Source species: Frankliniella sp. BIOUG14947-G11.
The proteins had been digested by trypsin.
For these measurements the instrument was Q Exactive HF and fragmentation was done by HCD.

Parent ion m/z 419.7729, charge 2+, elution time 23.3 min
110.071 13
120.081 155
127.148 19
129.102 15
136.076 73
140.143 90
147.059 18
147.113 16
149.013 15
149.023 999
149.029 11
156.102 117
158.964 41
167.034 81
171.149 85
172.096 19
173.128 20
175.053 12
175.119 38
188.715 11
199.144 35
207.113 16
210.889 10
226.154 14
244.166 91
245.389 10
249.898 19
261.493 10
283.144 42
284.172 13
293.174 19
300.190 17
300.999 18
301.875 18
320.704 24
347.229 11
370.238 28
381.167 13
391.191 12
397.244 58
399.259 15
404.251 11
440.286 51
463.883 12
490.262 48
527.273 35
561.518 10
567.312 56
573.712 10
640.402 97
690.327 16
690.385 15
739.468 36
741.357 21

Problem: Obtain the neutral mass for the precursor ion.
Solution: Result 837.531 Da; calc: (m/z − 1.00728) × 2.

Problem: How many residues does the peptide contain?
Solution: Peptide length = 7 residues.

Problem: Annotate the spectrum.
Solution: 129.102 -> y1-H2O; 147.113 -> y1; 171.149 -> a2; 199.144 -> b2; 226.154 -> y2-H2O; 244.166 -> y2; 320.704 -> y5++; 370.238 -> y6++; 399.259 -> b3; 440.286 -> y4; 640.402 -> y5; 739.468 -> y6

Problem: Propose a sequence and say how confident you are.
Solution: VVK(+72.02)PVPK (confidence 90%)

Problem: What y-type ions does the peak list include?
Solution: y1, y2, y4, y5 and y6.

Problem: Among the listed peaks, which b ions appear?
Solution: b2 and b3.